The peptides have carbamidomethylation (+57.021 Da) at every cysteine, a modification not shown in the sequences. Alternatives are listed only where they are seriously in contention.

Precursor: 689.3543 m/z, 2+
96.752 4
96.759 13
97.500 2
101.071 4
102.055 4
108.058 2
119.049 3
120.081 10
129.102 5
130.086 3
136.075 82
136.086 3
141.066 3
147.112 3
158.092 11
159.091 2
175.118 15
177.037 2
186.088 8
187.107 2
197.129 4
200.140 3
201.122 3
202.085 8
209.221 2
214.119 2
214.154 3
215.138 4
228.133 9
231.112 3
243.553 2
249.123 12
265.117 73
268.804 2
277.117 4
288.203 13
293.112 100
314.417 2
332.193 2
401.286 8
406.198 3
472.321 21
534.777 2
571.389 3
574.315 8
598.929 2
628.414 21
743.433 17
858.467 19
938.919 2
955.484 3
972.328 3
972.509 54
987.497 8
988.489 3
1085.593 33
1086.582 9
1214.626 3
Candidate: YEINDDGVAILR
Assignment confidence: very high
Theoretical neutral mass: 1376.6936 Da
Precursor mass error: +0.3 ppm
Explained intensity: 76%
Bond coverage: 11 of 11
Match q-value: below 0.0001
Protein match: enoyl-CoA hydratase (TRIADDRAFT_58079, B3S2M5)
Residues whose order the peaks leave open: none
Peak labels:
102.055,imm E
136.075,imm Y
158.092,y1-NH3
175.118,y1
200.140,int IN-CO
228.133,int IN
265.117,a2
288.203,y2
293.112,b2
401.286,y3
406.198,b3
472.321,y4
571.389,y5
628.414,y6
743.433,y7
858.467,y8
955.484,y9-NH3
972.509,y9
1085.593,y10
1214.626,y11

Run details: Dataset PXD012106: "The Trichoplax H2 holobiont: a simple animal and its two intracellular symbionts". The origin of the sample is Trichoplax sp. H2. Enzyme used for proteolysis: trypsin. Acquisition details: instrument Q Exactive, fragmentation HCD.